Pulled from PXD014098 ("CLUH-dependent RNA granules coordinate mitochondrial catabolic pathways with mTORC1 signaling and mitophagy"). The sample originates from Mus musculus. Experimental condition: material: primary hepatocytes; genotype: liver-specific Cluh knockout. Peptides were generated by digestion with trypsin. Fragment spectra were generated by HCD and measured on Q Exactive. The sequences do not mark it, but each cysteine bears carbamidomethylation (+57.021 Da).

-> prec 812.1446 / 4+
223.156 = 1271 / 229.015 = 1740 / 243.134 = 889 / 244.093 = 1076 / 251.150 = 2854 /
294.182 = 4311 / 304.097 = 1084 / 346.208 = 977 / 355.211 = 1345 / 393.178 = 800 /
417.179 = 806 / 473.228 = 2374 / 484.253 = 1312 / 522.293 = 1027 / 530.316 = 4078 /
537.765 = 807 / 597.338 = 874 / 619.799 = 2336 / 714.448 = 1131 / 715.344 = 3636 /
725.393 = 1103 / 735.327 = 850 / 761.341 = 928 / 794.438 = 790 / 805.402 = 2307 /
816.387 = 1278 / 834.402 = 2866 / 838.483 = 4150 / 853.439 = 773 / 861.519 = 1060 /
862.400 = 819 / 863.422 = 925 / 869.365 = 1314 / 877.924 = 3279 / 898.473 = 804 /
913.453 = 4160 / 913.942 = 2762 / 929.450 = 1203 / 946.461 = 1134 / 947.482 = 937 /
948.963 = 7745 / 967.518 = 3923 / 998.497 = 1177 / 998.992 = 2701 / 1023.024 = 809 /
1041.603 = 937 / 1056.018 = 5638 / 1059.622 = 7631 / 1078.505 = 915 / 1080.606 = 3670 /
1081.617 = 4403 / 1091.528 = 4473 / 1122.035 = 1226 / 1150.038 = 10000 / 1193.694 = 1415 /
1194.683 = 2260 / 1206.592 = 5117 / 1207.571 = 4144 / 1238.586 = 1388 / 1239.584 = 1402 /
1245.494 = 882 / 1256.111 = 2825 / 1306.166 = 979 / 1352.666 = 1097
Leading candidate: AGYTDQVVIGMDVAASEFYRSGKYDLDFK (confidence 90%)
Modified residues: none
Chemical formula: C146H217N35O47S
Share of listed intensity explained: 42%
Backbone bonds with an ion: 12 of 28
Protein's organism: Mus musculus
Annotated peaks: 294.182 y2 | 522.293 y4 | 877.924 y14^2 | 913.453 y15^2 | 948.963 y16^2 | 998.497 y17^2 | 1056.018 y18^2 | 1150.038 y20^2 | 1206.592 y21^2 | 1256.111 y22^2 | 393.178 b4 | 735.327 b7 | 834.402 b8 | 947.482 b9 | 946.461 b26^3 | 484.253 y8-H2O^2 | 816.387 b8-H2O | 1078.505 b20-H2O^2 | 1122.035 b21-H2O^2 | 304.097 int. GMD | 417.179 int. IGMD | 998.992 y17^2 iso1
Probable co-eluting peptide: HLTYAEFTQFLLEIQLEHAK, 3+, precursor 811.09. Ions: 251.150 b2 | 355.211 y3 | 597.338 y5 | 715.344 b6 | 725.393 y6 | 838.483 y7 | 967.518 y8 | 1080.606 y9 | 1193.694 y10 | 1238.586 b10